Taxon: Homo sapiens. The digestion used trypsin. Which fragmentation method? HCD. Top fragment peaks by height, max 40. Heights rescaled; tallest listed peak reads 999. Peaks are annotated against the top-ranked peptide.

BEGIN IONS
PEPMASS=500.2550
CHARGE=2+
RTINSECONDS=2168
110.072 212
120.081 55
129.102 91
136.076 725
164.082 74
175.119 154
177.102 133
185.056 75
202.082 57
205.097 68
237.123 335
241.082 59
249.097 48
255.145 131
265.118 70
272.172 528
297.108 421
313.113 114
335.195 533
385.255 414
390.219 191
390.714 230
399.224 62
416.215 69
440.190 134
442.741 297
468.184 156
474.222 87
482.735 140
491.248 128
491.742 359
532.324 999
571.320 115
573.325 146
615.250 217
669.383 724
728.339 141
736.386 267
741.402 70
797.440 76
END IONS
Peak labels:
* 175.119 = y1
* 272.172 = y2
* 385.255 = y3
* 532.324 = y4
* 669.383 = y5
* 335.195 = y5^2
* 797.440 = y6
* 399.224 = y6^2
* 442.741 = y7^2
* 468.184 = b4
* 615.250 = b5
* 728.339 = b6
* 255.145 = y2-17
* 390.714 = y6-17^2
* 185.056 = b2-18
* 313.113 = b3-18
* 440.190 = a4
* 491.248 = parent-18^2
* 491.742 = parent-17^2
* 110.072 = Imm-H
* 120.081 = Imm-F
Suggested sequence: N[Deamidated]SQHFLPR (confidence 0.99)
Modified residues: deamidation on N1 | Molecular formula: C44H66N14O13 | Error: +2.1 ppm | Cleavages seen: 7 of 7 | Species: Homo sapiens | Order not shown by the fragments: none